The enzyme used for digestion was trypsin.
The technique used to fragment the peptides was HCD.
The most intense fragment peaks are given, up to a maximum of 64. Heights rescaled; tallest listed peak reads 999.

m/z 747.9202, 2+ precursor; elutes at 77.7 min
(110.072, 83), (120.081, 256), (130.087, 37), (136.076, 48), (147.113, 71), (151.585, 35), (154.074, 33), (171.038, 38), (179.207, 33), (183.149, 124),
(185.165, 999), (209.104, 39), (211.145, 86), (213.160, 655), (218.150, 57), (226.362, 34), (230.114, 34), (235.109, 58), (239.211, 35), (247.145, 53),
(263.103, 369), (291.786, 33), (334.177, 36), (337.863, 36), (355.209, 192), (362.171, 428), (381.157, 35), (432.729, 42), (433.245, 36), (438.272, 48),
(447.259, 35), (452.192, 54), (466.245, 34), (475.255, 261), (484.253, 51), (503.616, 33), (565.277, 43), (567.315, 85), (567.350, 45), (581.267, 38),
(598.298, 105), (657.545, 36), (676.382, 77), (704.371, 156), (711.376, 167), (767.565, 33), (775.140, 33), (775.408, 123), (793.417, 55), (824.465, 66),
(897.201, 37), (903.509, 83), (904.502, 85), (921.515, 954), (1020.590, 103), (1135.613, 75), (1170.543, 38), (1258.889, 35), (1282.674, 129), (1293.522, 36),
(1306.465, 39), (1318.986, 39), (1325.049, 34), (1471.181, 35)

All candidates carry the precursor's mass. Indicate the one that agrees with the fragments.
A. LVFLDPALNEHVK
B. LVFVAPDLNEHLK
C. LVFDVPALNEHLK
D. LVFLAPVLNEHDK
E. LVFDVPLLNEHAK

Final answer: E, LVFDVPLLNEHAK.

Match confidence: 99%
Assigned peaks:
H immonium: 110.072
F immonium: 120.081
y1-NH3: 130.087
y1: 147.113
internal PL-CO: 183.149
a2: 185.165
internal HA: 209.104
internal PL: 211.145
b2: 213.160
y2: 218.150
internal FD-CO: 235.109
internal VF: 247.145
internal FD: 263.103
y3: 355.209
internal VFD: 362.171
internal PLLN: 438.272
a4: 447.259
internal NEHA: 452.192
y4-H2O: 466.245
b4: 475.255
y4: 484.253
internal PLLNE: 567.315
y5-NH3: 581.267
y5: 598.298
internal PLLNEH: 704.371
y6: 711.376
y7: 824.465
y8-H2O: 903.509
y8: 921.515
y9: 1020.590
y10: 1135.613
y11: 1282.674